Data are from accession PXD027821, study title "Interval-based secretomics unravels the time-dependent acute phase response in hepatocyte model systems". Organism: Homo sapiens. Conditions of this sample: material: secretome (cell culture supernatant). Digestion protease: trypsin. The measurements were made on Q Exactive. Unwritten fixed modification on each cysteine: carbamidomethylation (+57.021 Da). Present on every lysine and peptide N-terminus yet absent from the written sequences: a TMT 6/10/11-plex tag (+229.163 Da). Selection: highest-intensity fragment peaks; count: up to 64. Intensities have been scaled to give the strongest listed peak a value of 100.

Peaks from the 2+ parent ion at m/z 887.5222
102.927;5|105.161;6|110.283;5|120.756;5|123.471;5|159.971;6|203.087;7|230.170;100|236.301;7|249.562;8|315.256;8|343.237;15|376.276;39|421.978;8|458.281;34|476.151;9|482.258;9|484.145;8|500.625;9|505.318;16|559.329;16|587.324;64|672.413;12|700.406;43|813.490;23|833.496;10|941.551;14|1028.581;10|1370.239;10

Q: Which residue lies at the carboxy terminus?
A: Lysine, i.e. K.

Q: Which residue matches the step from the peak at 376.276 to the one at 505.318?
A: Subtraction gives 129.042, which matches the residue mass of glutamate (E) (129.043).

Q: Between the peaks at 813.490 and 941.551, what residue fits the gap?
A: They sit 128.061 apart, and that matches glutamine (Q) (residue mass 128.059).

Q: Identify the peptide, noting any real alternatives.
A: LDELLQSQIEK
P(correct): 0.99

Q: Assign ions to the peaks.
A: whole tag at 230.170; b3 at 587.324; b4 at 700.406; y1 at 376.276; b2 at 458.281; b5 at 813.490; a3 at 559.329; y2 at 505.318; b6 at 941.551; a4 at 672.413; b7 at 1028.581; y5 at 833.496; a1 at 315.256

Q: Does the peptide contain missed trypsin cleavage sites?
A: Missed sites: 0.